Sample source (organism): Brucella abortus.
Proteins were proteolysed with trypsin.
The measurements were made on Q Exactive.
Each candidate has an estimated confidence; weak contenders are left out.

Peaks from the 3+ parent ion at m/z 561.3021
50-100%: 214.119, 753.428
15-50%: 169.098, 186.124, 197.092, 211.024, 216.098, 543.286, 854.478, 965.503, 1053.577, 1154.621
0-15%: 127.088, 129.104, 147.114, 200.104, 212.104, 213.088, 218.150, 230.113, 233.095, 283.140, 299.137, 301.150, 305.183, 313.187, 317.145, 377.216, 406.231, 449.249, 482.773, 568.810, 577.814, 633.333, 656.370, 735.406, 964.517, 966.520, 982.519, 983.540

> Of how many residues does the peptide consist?
It contains 16 residues.

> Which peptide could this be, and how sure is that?
VNVSQTAQTPLHTSAK
Match confidence: confident, 99%
Close rivals: none

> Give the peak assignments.
129.10 y1-H2O
147.11 y1
186.12 a2
197.09 b2-NH3
200.10 internal AQ
212.10 internal QT-H2O
214.12 b2
216.10 internal SQ
218.15 y2
230.11 internal QT
283.14 internal NVS-H2O
299.14 internal SQT-H2O
301.15 internal NVS
305.18 y3
313.19 b3
317.15 internal SQT
377.22 y7^2+
406.23 y4
449.25 internal TPLH
543.29 y5
568.81 y11-H2O^2+
577.81 y11^2+
633.33 y12-NH3^2+
656.37 y6
735.41 y7-H2O
753.43 y7
854.48 y8
964.52 y9-H2O
965.50 y9-NH3
1053.58 y10
1154.62 y11

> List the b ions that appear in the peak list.
b2 and b3.

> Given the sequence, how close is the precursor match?
The theoretical value, m/z 561.3004, yields a relative error of +3.0 ppm.

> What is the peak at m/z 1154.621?
The peak at m/z 1154.621 is y11: the last 11 residues (TAQTPLHTSAK), charge 1+.